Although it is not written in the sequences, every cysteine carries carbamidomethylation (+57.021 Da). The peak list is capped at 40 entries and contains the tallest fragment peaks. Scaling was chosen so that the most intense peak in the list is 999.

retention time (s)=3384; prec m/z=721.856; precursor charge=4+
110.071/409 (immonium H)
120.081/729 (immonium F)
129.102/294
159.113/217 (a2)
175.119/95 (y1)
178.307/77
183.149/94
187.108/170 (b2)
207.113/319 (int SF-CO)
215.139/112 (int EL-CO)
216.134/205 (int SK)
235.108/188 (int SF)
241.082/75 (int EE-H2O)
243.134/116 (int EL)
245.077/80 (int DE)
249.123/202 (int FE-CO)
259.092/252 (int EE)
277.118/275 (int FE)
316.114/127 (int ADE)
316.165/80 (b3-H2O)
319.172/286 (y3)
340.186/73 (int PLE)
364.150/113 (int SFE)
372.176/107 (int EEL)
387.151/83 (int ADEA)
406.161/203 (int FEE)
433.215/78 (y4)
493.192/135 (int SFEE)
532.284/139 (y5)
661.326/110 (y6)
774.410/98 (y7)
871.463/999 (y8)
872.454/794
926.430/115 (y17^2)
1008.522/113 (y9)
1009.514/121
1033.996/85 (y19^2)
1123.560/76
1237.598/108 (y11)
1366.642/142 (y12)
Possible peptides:
1. VSFEELISKADEAVENN[Deamidated]HPLEVNSGR (0.65)
2. VSFEELISKADEAVEN[Deamidated]NHPLEVNSGR (0.35)

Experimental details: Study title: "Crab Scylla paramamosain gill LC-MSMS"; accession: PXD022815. Sample from Scylla paramamosain. Digest: trypsin. Instrument: Orbitrap Fusion Lumos, HCD.